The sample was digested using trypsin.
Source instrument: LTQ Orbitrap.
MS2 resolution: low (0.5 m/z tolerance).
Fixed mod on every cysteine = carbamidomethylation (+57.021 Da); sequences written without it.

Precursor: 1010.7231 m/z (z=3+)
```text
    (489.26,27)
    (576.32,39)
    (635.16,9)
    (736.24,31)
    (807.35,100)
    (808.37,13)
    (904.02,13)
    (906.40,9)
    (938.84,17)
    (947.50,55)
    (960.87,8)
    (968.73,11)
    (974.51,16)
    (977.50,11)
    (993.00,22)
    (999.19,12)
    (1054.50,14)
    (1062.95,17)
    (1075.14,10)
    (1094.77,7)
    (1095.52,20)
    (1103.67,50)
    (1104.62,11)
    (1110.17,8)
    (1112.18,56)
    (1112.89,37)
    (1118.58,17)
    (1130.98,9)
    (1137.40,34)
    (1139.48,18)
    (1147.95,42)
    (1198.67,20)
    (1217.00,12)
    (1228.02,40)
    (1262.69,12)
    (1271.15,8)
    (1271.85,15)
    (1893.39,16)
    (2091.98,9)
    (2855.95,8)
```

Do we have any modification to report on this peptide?
Modifications to report: none.

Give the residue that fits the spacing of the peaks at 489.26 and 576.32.
Here the gap is 87.06, a match for serine (S) with its residue mass of 87.03.

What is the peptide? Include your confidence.
QCSCVCSGGNNGGGGNNNVCAVACSPGCR [99%]

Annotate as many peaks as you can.
y4+ 489.26
y5+ 576.32
b5+ 635.16
y6+ 736.24
y7+ 807.35
y7+ 13C 808.37
y18++ 904.02
y8+ 906.40
b19-H2O++ or b19-NH3++ 938.84
b19++ 947.50
y19++ 960.87
y9+ 977.50
b21++ 1062.95
y22++ 1075.14
b22-H2O++ 1103.67
b22++ 1112.18
y23++ 1118.58
y10+ 1137.40
b23++ 1147.95
y24++ 1198.67
b24++ 1228.02
b25-H2O++ 1262.69
b25++ 1271.85
b19+ 1893.39
y21+ 2091.98
b28+ 2855.95

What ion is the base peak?
Ion y7+ is the peak at m/z 807.35: the last 7 residues (ACSPGCR), charge 1+.

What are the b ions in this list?
b5, b19, b21, b22, b23, b24, b25 and b28.